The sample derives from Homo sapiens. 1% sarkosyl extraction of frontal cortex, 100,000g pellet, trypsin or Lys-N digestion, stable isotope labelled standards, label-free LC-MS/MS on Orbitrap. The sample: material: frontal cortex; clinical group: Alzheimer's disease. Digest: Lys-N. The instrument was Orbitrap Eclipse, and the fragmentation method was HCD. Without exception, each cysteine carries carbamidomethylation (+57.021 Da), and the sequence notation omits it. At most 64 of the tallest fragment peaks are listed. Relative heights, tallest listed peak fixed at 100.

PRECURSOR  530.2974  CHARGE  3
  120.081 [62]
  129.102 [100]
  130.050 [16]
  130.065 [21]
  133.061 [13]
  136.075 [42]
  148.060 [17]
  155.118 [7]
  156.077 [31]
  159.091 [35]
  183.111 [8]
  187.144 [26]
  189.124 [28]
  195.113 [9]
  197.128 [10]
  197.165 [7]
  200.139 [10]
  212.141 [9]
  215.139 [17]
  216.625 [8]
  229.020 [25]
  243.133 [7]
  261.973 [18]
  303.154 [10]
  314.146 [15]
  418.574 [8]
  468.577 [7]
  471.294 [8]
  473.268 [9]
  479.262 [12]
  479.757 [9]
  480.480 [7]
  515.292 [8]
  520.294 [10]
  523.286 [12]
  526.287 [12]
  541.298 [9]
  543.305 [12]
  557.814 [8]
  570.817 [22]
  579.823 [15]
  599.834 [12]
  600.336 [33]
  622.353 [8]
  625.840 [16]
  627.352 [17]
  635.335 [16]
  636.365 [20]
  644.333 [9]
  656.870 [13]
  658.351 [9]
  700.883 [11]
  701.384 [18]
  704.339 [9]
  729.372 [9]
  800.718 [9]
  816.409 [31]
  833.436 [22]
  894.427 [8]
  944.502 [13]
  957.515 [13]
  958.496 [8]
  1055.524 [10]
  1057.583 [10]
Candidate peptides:
- KASLAETDKITLEVA (almost certain, 99%)
Modified residues: none; Elemental formula: C69H121N17O25; Theoretical neutral mass: 1587.8720 Da; Mass error: -1.0 ppm; Bonds covered: 10 of 14; Source protein: V-type proton ATPase catalytic subunit A (ATP6V1A, P38606); Residues the ladder does not order: K1-A2, S3-A5, V14-A15
Interpreted peaks:
  120.081 [62] [?]
  129.102 [100] [?]
  130.050 [16] [?]
  130.065 [21] [?]
  133.061 [13] [?]
  136.075 [42] [?]
  148.060 [17] [?]
  155.118 [7] [?]
  156.077 [31] [?]
  159.091 [35] [?]
  183.111 [8] [b2-NH3]
  187.144 [26] [?]
  189.124 [28] [y2]
  195.113 [9] [?]
  197.128 [10] [?]
  197.165 [7] [?]
  200.139 [10] [b2]
  212.141 [9] [?]
  215.139 [17] [?]
  216.625 [8] [?]
  229.020 [25] [?]
  243.133 [7] [?]
  261.973 [18] [?]
  303.154 [10] [?]
  314.146 [15] [?]
  418.574 [8] [?]
  468.577 [7] [?]
  471.294 [8] [b5]
  473.268 [9] [?]
  479.262 [12] [?]
  479.757 [9] [?]
  480.480 [7] [?]
  515.292 [8] [?]
  520.294 [10] [b10-H2O(2+)]
  523.286 [12] [?]
  526.287 [12] [?]
  541.298 [9] [?]
  543.305 [12] [?]
  557.814 [8] [?]
  570.817 [22] [b11-H2O(2+)]
  579.823 [15] [b11(2+)]
  599.834 [12] [?]
  600.336 [33] [b6]
  622.353 [8] [?]
  625.840 [16] [?]
  627.352 [17] [?]
  635.335 [16] [?]
  636.365 [20] [b12(2+)]
  644.333 [9] [?]
  656.870 [13] [?]
  658.351 [9] [?]
  700.883 [11] [b13(2+)]
  701.384 [18] [b7]
  704.339 [9] [?]
  729.372 [9] [?]
  800.718 [9] [?]
  816.409 [31] [b8]
  833.436 [22] [?]
  894.427 [8] [?]
  944.502 [13] [b9]
  957.515 [13] [?]
  958.496 [8] [?]
  1055.524 [10] [?]
  1057.583 [10] [b10]